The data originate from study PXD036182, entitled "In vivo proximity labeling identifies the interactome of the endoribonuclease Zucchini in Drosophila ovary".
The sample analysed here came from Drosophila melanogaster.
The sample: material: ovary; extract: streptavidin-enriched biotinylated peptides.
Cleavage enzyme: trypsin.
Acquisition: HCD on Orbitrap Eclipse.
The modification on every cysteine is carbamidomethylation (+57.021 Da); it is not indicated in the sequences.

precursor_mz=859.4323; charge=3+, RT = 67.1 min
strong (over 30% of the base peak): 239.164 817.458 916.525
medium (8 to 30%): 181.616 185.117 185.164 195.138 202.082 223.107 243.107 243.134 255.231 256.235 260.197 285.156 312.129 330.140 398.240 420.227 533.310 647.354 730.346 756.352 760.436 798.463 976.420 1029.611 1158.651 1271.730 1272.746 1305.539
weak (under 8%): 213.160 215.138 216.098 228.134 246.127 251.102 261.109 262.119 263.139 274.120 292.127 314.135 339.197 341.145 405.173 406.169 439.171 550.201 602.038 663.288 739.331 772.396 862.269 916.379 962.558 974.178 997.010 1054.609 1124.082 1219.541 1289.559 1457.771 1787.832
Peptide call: NSQPSEICFNQLELVGLNICIK
Conf.: almost certain
Formula: C111H182N30O36S2
Calculated monoisotopic mass: 2575.2774 Da
Precursor mass error: -0.9 ppm
Cleavages seen: 14 of 21
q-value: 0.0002
Ions assigned: y7 = 817.458, y8 = 916.525, b3 = 330.140, y5 = 647.354, y10 = 1158.651, y9 = 1029.611, y3 = 420.227, y6 = 760.436, b7 = 756.352, internal-NQ = 243.107, internal-EI = 243.134, y4 = 533.310, y2 = 260.197, b3-H2O = 312.129, internal-LV-CO = 185.164, b2 = 202.082, internal-GLNI = 398.240, b11 = 1305.539, y11 = 1271.730, internal-GLN = 285.156, internal-LN = 228.134, internal-PSE = 314.135, internal-LV = 213.160, internal-SQ = 216.098, internal-EI-CO = 215.138, y19^2 = 1124.082, b8 = 916.379, b7-NH3 = 739.331, internal-IC-CO = 246.127, internal-FN = 262.119, internal-IC = 274.120